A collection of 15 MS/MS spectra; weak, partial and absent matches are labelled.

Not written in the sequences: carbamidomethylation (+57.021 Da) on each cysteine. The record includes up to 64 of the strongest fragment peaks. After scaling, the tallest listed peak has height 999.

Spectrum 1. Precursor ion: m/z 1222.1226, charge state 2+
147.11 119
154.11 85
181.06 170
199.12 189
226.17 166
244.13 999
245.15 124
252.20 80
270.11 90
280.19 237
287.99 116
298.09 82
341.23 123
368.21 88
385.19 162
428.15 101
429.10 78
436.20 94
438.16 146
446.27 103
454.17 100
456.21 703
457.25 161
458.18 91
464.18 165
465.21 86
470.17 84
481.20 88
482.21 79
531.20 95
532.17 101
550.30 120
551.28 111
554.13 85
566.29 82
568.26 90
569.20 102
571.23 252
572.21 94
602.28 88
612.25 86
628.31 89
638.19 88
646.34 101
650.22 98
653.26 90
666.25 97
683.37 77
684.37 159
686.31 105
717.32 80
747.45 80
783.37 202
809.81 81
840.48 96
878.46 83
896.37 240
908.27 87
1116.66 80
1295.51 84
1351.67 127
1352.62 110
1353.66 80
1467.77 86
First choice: IAPTVSNFFDGPDSVLVIDPDPK
Chance of being right: 0.99
Other contenders: n/a
Theoretical neutral mass: 2442.2319 Da
Bonds covered: 11 of 22
Species: Trichodesmium erythraeum
Observed mass: 2442.231 Da
Residues whose order the peaks leave open: I1-V5, F8-D10, G11-V15, P20-D21
Identified fragments: 147.11 y1 | 226.17 y2-H2O | 244.13 y2 | 438.16 y4-H2O | 454.17 a5 | 456.21 y4 | 457.25 y4 13C | 464.18 b5-H2O | 482.21 b5 | 569.20 b6 | 571.23 y5 | 572.21 y5 13C | 666.25 b7-NH3 or y6-H2O | 683.37 b7 | 684.37 y6 | 783.37 y7 | 878.46 y8-H2O | 896.37 y8 | 1351.67 y13 | 1352.62 y13 13C

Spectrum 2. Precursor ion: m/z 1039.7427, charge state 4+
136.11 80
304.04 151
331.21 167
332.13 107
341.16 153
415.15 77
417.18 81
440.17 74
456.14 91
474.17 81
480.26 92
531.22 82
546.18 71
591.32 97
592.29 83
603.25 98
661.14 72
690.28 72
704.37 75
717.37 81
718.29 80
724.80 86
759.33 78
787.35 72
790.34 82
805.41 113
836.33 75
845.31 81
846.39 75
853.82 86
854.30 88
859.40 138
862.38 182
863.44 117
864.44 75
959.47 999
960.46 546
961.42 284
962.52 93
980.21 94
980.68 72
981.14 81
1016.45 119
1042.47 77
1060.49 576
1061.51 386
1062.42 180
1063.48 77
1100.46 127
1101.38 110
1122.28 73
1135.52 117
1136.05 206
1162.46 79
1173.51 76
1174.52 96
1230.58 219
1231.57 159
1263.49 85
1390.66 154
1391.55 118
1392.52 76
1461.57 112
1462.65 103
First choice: DMGIEDPDKVYNAEELASGETVLFAACGITPGTLMEGVR
Chance of being right: 0.99
Other contenders: n/a
Theoretical neutral mass: 4154.9486 Da
Bonds covered: 18 of 38
Species: Trichodesmium erythraeum
Observed mass: 4154.942 Da
Residues whose order the peaks leave open: D1-G3, P7-V10, N12-A13, L16-A25, G28-I29, M35-E36, G37-R39
Identified fragments: 136.11 Y immonium | 304.04 b3 | 331.21 y3 | 417.18 b4 | 480.26 y9++ | 546.18 b5 | 591.32 y5 | 661.14 b6 | 704.37 y6 | 724.80 b13++ | 787.35 y7-H2O | 805.41 y7 | 845.31 a8 or y8-NH3 | 854.30 b15++ | 862.38 y8 | 863.44 y8 13C | 959.47 y9 | 960.46 y9 13C | 1042.47 y10-H2O | 1060.49 y10 | 1100.46 b10 | 1101.38 b10 13C | 1230.58 y12 | 1231.57 y12 13C | 1263.49 b11 | 1390.66 y13 | 1391.55 y13 13C | 1461.57 y14 | 1462.65 y14 13C

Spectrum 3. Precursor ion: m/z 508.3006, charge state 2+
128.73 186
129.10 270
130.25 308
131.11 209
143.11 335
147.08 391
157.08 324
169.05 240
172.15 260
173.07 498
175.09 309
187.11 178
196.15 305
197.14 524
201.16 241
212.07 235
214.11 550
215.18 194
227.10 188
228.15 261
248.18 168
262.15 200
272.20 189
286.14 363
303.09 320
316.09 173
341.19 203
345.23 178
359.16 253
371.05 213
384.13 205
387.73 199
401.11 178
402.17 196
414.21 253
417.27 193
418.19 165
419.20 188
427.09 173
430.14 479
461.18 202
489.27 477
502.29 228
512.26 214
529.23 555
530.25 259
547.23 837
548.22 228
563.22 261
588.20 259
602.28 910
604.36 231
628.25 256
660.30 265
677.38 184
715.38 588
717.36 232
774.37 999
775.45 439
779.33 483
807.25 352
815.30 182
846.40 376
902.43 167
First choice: LQVQWITK
Chance of being right: 0.75
Other contenders: LKREQVDK, probability 0.20
Another sequence also explains some of the peaks.
Observed mass: 1014.587 Da
Identified fragments for the first candidate: 129.10 y1-H2O | 147.08 y1 | 214.11 a2 | 248.18 y2 | 341.19 b3 | 387.73 y6++ | 547.23 y4 | 548.22 y4 13C | 774.37 y6 | 775.45 y6 13C | 902.43 y7

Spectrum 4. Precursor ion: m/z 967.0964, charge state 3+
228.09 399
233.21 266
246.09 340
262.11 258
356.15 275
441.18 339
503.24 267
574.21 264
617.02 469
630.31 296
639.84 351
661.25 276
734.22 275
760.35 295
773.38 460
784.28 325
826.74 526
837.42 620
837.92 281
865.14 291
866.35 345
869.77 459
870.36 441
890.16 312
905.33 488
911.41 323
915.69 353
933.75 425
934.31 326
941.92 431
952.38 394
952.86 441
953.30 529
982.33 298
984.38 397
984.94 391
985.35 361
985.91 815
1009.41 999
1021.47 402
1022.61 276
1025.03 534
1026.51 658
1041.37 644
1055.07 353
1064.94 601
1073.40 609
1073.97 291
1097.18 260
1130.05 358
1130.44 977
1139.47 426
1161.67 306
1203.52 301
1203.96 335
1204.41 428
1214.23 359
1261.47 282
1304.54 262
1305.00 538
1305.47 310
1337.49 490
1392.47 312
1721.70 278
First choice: LNSDFNQLTEEWAERGEM[Oxidation]TEQEAR
Chance of being right: 0.90
Other contenders: n/a
Theoretical neutral mass: 2898.2726 Da
Bonds covered: 8 of 23
Species: Trichodesmium erythraeum
Observed mass: 2898.267 Da
Residues whose order the peaks leave open: L1-N2, S3-Q7, E11-G16, E17-E20, Q21-E22, A23-R24
Identified fragments: 228.09 b2 | 246.09 y2 | 503.24 y4 | 869.77 y14++ | 933.75 y15++ | 984.38 y16++ | 1009.41 y8 | 1041.37 y17++

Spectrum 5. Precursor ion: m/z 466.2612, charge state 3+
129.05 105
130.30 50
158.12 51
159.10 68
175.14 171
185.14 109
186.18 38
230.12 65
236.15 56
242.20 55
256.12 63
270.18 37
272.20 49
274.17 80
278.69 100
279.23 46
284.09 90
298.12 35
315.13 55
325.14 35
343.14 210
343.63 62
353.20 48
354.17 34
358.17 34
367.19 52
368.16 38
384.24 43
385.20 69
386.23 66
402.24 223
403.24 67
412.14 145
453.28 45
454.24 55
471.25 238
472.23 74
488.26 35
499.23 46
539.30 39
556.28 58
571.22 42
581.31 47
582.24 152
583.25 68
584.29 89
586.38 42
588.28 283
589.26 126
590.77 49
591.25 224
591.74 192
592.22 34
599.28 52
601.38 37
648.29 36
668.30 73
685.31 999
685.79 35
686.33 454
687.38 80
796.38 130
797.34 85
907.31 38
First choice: LKNDIQPWQVR
Chance of being right: 0.99
Other contenders: n/a
Theoretical neutral mass: 1395.7623 Da
Bonds covered: 8 of 10
Species: Trichodesmium erythraeum
Observed mass: 1395.762 Da
Residues whose order the peaks leave open: L1-K2, N3-D4
Identified fragments: 158.12 y1-NH3 | 159.10 W immonium | 175.14 y1 | 236.15 b4++ | 242.20 b2 | 256.12 y2-H2O | 274.17 y2 | 343.14 y5++ | 384.24 y3-H2O | 385.20 y3-NH3 | 402.24 y3 | 403.24 y3 13C | 453.28 b4-H2O | 454.24 b4-NH3 | 471.25 b4 | 472.23 b4 13C | 584.29 b5 | 588.28 y4 | 589.26 y4 13C | 685.31 y5 | 796.38 y6-NH3 | 797.34 y6-NH3 13C

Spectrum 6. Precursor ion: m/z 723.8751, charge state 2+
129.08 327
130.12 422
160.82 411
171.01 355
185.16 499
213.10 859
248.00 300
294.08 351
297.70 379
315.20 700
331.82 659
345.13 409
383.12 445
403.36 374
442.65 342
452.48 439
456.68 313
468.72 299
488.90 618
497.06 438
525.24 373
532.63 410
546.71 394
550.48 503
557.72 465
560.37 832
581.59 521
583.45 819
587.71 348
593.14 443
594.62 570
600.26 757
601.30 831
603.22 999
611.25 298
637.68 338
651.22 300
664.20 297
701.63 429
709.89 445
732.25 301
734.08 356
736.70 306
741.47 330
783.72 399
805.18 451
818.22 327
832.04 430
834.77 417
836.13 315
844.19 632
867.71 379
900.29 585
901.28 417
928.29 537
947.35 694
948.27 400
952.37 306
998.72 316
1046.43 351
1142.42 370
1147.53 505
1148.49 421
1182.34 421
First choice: LVSTVSQEGGEAAAK
Chance of being right: 0.99
Other contenders: n/a
Theoretical neutral mass: 1445.7362 Da
Bonds covered: 6 of 14
Species: Trichodesmium erythraeum
Observed mass: 1445.736 Da
Residues whose order the peaks leave open: L1-V2, S6-Q7, G9-K15
Identified fragments: 185.16 a2 | 213.10 b2 | 383.12 b4-H2O | 603.22 y7 | 732.25 y8 | 947.35 y10 | 948.27 y10 13C | 1046.43 y11 | 1147.53 y12 | 1148.49 y12 13C

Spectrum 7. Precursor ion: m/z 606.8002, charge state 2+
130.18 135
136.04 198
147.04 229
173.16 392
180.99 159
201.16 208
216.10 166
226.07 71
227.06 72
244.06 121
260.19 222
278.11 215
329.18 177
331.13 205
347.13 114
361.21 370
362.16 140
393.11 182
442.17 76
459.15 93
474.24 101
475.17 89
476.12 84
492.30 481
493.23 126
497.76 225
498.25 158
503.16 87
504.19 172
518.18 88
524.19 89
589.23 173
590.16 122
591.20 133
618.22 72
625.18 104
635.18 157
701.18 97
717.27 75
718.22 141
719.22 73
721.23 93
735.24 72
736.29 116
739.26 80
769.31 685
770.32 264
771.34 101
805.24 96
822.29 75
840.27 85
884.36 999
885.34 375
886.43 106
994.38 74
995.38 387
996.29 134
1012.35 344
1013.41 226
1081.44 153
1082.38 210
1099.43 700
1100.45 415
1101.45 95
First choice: ISQDYNMTLK
Chance of being right: 0.99
Other contenders: n/a
Theoretical neutral mass: 1211.5856 Da
Bonds covered: 8 of 9
Species: Trichodesmium erythraeum
Observed mass: 1211.586 Da
Residues whose order the peaks leave open: Y5-N6
Identified fragments: 136.04 Y immonium | 147.04 y1 | 173.16 a2 | 201.16 b2 | 260.19 y2 | 329.18 b3 | 361.21 y3 | 474.24 y4-H2O | 492.30 y4 | 493.23 y4 13C | 589.23 b5-H2O or y5-NH3 | 721.23 b6 | 769.31 y6 | 770.32 y6 13C | 884.36 y7 | 885.34 y7 13C | 994.38 y8-H2O | 995.38 y8-NH3 | 996.29 y8-NH3 13C | 1012.35 y8 | 1013.41 y8 13C | 1081.44 y9-H2O | 1099.43 y9 | 1100.45 y9 13C

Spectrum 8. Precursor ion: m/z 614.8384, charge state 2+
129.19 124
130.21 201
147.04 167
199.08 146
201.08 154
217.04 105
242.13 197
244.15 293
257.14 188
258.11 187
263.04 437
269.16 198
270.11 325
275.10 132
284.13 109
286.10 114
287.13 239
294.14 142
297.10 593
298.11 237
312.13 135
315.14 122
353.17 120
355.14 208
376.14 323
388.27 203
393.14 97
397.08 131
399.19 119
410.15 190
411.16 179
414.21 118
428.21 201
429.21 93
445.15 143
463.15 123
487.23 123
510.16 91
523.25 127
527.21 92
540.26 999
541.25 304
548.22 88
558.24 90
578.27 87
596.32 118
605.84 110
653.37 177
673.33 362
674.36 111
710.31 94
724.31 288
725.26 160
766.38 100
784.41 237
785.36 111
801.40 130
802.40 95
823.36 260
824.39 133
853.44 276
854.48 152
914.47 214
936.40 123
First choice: QWLQGEVLQK
Chance of being right: 0.99
Other contenders: n/a
Theoretical neutral mass: 1227.6612 Da
Bonds covered: 7 of 9
Species: Trichodesmium erythraeum
Observed mass: 1227.662 Da
Residues whose order the peaks leave open: Q1-W2, G5-E6
Identified fragments: 147.04 y1 | 257.14 y2-H2O | 275.10 y2 | 287.13 a2 | 297.10 b2-H2O | 315.14 b2 | 388.27 y3 | 410.15 b3-H2O | 428.21 b3 | 487.23 y4 | 596.32 b5-NH3 | 605.84 prec-H2O++ | 673.33 y6 | 674.36 y6 13C | 724.31 b6-H2O | 784.41 y7-NH3 | 785.36 y7-NH3 13C | 801.40 y7 | 823.36 b7-H2O | 914.47 y8 | 936.40 b8-H2O

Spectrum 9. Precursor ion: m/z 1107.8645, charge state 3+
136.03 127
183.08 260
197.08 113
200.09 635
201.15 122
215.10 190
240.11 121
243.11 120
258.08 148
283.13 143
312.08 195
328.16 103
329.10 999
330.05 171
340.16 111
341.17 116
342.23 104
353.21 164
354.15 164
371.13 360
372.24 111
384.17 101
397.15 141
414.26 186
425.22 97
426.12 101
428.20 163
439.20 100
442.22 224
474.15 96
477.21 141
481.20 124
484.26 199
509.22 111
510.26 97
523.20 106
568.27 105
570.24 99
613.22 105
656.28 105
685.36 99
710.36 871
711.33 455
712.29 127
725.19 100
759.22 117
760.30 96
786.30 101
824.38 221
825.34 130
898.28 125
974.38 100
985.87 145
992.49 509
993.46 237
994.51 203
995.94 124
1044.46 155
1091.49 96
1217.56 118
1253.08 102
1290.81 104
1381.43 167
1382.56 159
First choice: AQEIVDLSSNGYYMLQQFQNPANPEIHSK
Chance of being right: 0.90
Other contenders: n/a
Theoretical neutral mass: 3320.5772 Da
Bonds covered: 12 of 28
Species: Trichodesmium erythraeum
Observed mass: 3320.572 Da
Residues whose order the peaks leave open: A1-Q2, V5-D6, L7-M14, L15-F18, Q19-N20, P21-A22, H27-K29
Identified fragments: 136.03 Y immonium | 183.08 b2-NH3 | 200.09 b2 | 312.08 b3-NH3 | 329.10 b3 | 353.21 y3-H2O | 371.13 y3 | 372.24 y3 13C | 425.22 b4-NH3 | 442.22 b4 | 484.26 y4 | 523.20 b5-H2O | 613.22 y5 | 656.28 b6 | 710.36 y6 | 711.33 y6 13C | 786.30 b14++ | 824.38 y7 | 825.34 y7 13C | 992.49 y9 | 993.46 y9 13C | 1044.46 b18++ | 1217.56 y11-NH3

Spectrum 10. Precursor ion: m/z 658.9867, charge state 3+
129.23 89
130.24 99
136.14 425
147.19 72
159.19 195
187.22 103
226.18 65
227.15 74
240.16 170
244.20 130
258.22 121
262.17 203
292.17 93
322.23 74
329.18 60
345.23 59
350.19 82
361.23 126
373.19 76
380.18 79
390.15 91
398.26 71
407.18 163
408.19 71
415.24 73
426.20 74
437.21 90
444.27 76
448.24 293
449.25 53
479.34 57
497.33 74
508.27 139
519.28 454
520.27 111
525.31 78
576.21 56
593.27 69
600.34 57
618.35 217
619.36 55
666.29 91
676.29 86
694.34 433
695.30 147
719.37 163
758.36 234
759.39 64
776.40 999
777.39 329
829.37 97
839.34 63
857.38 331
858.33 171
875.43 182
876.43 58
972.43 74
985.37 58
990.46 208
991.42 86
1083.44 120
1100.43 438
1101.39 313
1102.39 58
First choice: KESYWYQDVGTVASVDK
Chance of being right: 0.99
Other contenders: n/a
Theoretical neutral mass: 1973.9371 Da
Bonds covered: 14 of 16
Species: Trichodesmium erythraeum
Observed mass: 1973.938 Da
Residues whose order the peaks leave open: K1-E2, Y6-Q7
Identified fragments: 136.14 Y immonium | 147.19 y1 | 159.19 W immonium | 240.16 b2-H2O | 244.20 y2-H2O | 258.22 b2 | 262.17 y2 | 345.23 b3 | 361.23 y3 | 448.24 y4 | 449.25 y4 13C | 508.27 b4 | 519.28 y5 | 520.27 y5 13C | 618.35 y6 | 619.36 y6 13C | 666.29 a5 | 676.29 b5-H2O | 694.34 b5 | 695.30 b5 13C | 719.37 y7 | 758.36 y8-H2O | 776.40 y8 | 777.39 y8 13C | 829.37 a6 | 839.34 b6-H2O | 857.38 b6 or b15++ | 875.43 y9 | 876.43 y9 13C | 985.37 b7 | 990.46 y10 | 991.42 y10 13C | 1083.44 b8-NH3 | 1100.43 b8 | 1101.39 b8 13C

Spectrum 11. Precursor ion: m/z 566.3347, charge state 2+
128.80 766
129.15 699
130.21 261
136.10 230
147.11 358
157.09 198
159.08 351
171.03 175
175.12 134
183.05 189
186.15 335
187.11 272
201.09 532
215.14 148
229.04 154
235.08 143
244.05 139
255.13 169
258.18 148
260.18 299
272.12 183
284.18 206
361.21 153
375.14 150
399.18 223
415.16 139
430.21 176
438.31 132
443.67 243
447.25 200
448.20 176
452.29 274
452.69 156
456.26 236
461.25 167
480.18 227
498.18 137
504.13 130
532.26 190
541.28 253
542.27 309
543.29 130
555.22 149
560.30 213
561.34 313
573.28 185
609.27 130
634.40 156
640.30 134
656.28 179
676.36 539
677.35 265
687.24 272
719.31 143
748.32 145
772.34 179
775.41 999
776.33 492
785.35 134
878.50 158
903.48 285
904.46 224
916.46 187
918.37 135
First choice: DLKVDLSTLK
Chance of being right: 0.99
Other contenders: n/a
Theoretical neutral mass: 1130.6547 Da
Bonds covered: 7 of 9
Species: Trichodesmium erythraeum
Observed mass: 1130.655 Da
Residues whose order the peaks leave open: D1-L2, L6-S7
Identified fragments: 129.15 y1-H2O | 147.11 y1 | 201.09 a2 | 229.04 b2 | 260.18 y2 | 361.21 y3 | 430.21 y4-H2O | 438.31 b4-H2O | 452.29 y8++ | 456.26 b4 | 561.34 y5 | 676.36 y6 | 677.35 y6 13C | 775.41 y7 | 776.33 y7 13C | 903.48 y8

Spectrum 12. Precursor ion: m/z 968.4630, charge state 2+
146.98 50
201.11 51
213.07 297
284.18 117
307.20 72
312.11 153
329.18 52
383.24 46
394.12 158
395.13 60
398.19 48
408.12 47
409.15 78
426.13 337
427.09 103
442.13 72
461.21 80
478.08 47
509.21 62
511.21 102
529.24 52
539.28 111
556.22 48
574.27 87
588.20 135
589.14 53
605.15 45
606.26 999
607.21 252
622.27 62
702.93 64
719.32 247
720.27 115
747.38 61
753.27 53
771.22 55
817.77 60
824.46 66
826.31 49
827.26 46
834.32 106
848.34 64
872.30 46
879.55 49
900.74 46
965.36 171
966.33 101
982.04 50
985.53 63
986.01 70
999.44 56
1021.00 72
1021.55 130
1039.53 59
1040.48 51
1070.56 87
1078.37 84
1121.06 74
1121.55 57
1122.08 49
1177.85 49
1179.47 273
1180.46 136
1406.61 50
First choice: AFPDVNITLMDIPDSCK
Chance of being right: 0.99
Other contenders: n/a
Theoretical neutral mass: 1934.9118 Da
Bonds covered: 12 of 16
Species: Trichodesmium erythraeum
Observed mass: 1934.911 Da
Residues whose order the peaks leave open: A1-D4, N6-I7
Identified fragments: 146.98 y1 | 201.11 b2-H2O | 307.20 y2 | 394.12 y3 | 395.13 y3 13C | 509.21 y4 | 588.20 y5-H2O | 606.26 y5 | 607.21 y5 13C | 719.32 y6 | 720.27 y6 13C | 753.27 y13++ | 834.32 y7 | 965.36 y8 | 966.33 y8 13C | 1078.37 y9 | 1179.47 y10 | 1180.46 y10 13C | 1406.61 y12

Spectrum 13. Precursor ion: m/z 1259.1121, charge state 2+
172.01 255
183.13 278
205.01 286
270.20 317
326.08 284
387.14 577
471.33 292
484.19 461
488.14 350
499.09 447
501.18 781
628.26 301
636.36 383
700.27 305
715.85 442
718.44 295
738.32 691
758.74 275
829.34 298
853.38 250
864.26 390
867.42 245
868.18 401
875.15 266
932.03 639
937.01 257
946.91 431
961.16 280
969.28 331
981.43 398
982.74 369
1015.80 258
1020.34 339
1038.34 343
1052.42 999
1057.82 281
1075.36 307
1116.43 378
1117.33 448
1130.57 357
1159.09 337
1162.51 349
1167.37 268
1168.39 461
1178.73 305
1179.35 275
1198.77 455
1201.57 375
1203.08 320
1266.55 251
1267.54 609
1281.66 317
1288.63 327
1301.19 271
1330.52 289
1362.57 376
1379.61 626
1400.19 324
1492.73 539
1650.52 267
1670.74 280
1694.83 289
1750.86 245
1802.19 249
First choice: VLGM[Oxidation]VDGCLLIVDANEGPM[Oxidation]PQTR
Chance of being right: 0.60
Other contenders: none of these, probability 0.40
Observed mass: 2516.210 Da
Identified fragments: 270.20 b3 | 501.18 y4 | 961.16 b9 | 1116.43 y10 | 1330.52 y12

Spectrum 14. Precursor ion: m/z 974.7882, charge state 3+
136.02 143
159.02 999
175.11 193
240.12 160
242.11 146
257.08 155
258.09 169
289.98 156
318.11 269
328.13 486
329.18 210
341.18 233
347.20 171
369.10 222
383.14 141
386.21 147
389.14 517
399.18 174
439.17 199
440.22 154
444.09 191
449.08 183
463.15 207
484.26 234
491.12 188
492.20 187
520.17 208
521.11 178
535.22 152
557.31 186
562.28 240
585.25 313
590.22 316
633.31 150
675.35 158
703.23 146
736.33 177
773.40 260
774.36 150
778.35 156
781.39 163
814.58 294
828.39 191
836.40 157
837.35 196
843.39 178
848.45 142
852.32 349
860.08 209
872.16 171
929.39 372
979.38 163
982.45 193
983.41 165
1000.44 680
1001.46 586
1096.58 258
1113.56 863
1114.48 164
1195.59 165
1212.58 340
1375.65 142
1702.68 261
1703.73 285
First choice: AMWMMLQQEAPDDYVIATNETHSIK
Chance of being right: 0.99
Other contenders: n/a
Theoretical neutral mass: 2921.3398 Da
Bonds covered: 12 of 24
Species: Trichodesmium erythraeum
Observed mass: 2921.343 Da
Residues whose order the peaks leave open: A1-W3, M5-A10, P11-D13, N19-E20, S23-K25
Identified fragments: 136.02 Y immonium | 159.02 W immonium | 175.11 a2 | 242.11 y2-H2O | 347.20 y3 | 389.14 b3 | 484.26 y4 | 520.17 b4 | 557.31 y10++ | 585.25 y5 | 828.39 y7 | 843.39 y15-NH3++ or y15-H2O++ | 852.32 y15++ | 929.39 y8 | 982.45 y9-H2O | 1000.44 y9 | 1113.56 y10 | 1114.48 y10 13C | 1195.59 y11-NH3 | 1212.58 y11 | 1375.65 y12 | 1702.68 y15 | 1703.73 y15 13C

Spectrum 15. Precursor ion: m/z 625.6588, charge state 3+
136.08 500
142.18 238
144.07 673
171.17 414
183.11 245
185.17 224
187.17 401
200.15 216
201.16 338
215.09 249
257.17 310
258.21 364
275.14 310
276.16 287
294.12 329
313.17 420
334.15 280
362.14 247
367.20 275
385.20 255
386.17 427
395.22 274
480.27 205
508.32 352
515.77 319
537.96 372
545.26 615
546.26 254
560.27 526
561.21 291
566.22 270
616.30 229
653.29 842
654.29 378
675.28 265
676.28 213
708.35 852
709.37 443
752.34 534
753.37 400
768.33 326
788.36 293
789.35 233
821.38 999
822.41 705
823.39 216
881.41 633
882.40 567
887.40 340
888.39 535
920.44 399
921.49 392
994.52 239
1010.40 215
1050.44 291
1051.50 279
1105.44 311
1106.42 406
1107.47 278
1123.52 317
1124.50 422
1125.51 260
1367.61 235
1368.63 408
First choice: ITGVHPFELEVSYQQK
Chance of being right: 0.99
Other contenders: n/a
Theoretical neutral mass: 1873.9574 Da
Bonds covered: 5 of 15
Species: Trichodesmium erythraeum
Observed mass: 1873.955 Da
Residues whose order the peaks leave open: I1-T2, G3-H5, P6-V11, Y13-Q14, Q15-K16
Identified fragments: 136.08 Y immonium | 187.17 a2 | 215.09 b2 | 257.17 y2-H2O | 275.14 y2 | 385.20 y3-H2O | 480.27 a5 | 508.32 b5 | 566.22 y4 | 653.29 y5 | 654.29 y5 13C | 675.28 y11-H2O++ | 752.34 y6 or b7 | 881.41 y7 or b8 | 994.52 y8 or b9 | 1123.52 y9 or b10 | 1367.61 y11

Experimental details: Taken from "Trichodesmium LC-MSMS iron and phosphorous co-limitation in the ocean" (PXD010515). Organism(s): Trichodesmium erythraeum IMS101. The sample: strain: IMS101. Peptides were produced with trypsin as the protease. Spectra from Orbitrap Fusion. Fragment masses are of low resolution, good to about 0.5 m/z.